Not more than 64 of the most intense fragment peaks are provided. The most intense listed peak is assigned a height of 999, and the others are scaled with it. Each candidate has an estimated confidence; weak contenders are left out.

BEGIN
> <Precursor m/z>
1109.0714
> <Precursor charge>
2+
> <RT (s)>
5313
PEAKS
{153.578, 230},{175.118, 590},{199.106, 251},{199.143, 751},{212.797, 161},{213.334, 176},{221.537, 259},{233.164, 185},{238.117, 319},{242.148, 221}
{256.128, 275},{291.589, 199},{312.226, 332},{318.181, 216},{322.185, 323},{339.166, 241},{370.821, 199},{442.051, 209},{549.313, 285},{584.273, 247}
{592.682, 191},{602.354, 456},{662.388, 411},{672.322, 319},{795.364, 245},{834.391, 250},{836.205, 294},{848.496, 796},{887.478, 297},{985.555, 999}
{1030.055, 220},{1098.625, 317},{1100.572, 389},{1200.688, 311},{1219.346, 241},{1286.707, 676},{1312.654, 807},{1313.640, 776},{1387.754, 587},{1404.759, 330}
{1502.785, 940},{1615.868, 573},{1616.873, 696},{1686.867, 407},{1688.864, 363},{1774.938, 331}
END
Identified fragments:
| m/z | ion |
|---|---|
| 175.118 | y_1 |
| 199.106 | internal PT |
| 238.117 | b_3-H2O |
| 242.148 | internal LQ |
| 256.128 | b_3 |
| 322.185 | y_2 |
| 339.166 | b_4-H2O |
| 549.313 | y_4 |
| 584.273 | b_7-H2O |
| 662.388 | y_5 |
| 848.496 | y_7 |
| 887.478 | y_16 2+ |
| 985.555 | y_8 |
| 1030.055 | y_19 2+ |
| 1098.625 | y_9 |
| 1100.572 | precursor-NH3 2+ |
| 1286.707 | y_11 |
| 1387.754 | y_12 |
| 1502.785 | y_13 |
| 1615.868 | y_14 |
| 1616.873 | y_14 M+1 |
First choice: TGPTSSALDTSTLHSVLQVFR
Probability correct: 0.99
Other possibilities: none close
PTMs: none
Chemical formula: C96H157N27O33
Calculated monoisotopic mass: 2216.1437 Da
Error: -7.0 ppm
Bond coverage: 14 of 20
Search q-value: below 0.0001
Protein: Uncharacterized protein (NITMOv2_0519, A0A0K2G7Q4)
Species: Nitrospira moscoviensis
Residues the ladder does not order: T1-G2, T4-S5, S6-A7, S11-T12, S15-V16, Q18-V19

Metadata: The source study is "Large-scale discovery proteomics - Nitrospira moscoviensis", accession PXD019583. The specimen is from Nitrospira moscoviensis. Sample conditions: run type: fraction series; strain: M-1; genome: NZ_CP011801.1; material: cells; medium: NOB mineral salts medium with nitrite; setting: membrane bioreactor, steady state; extract: soluble protein fraction, high pH reversed-phase fractionated; fraction: high pH fraction 8. Proteolytic enzyme: trypsin. Data were collected on Q Exactive.